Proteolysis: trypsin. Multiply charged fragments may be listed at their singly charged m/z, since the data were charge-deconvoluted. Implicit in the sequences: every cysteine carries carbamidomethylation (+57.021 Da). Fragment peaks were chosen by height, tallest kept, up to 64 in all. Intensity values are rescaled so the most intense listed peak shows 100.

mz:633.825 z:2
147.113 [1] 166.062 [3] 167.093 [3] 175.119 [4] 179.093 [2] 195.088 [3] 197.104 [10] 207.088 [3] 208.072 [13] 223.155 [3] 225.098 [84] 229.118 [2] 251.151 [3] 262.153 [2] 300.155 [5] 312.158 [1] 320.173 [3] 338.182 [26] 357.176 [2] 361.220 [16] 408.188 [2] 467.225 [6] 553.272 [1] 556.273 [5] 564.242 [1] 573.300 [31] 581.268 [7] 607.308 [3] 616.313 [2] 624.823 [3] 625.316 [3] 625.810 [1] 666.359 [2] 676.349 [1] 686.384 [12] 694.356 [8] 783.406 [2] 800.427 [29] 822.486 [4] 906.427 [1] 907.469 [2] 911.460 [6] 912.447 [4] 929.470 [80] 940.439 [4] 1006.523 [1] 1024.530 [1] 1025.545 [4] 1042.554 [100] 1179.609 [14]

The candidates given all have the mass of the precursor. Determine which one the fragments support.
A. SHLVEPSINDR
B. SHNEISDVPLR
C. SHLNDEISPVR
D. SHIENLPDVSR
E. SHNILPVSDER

SHIENLPDVSR, choice D. Matching b and y ions: 6 for A, 6 for B, 6 for C, 15 for D and 4 for E.

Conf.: very strong, 99%
Peak labels: 1042.554 is y9; 225.098 is b2; 929.470 is y8; 573.300 is y5; 800.427 is y7; 338.182 is b3; 361.220 is y3; 1179.609 is y10; 686.384 is y6; 197.104 is a2; 694.356 is b6; 581.268 is b5; 467.225 is b4; 911.460 is y8-H2O; 556.273 is y5-NH3; 912.447 is y8-NH3; 175.119 is y1; 207.088 is b2-H2O; 320.173 is b3-H2O; 625.316 is parent-NH3^2+; 624.823 is parent-H2O^2+; 223.155 is internal HI-CO; 251.151 is internal HI; 262.153 is y2; 666.359 is a6; 357.176 is internal IEN; 783.406 is y7-NH3; 564.242 is b5-NH3; 906.427 is b8; 676.349 is b6-H2O; 553.272 is a5; 312.158 is internal PDV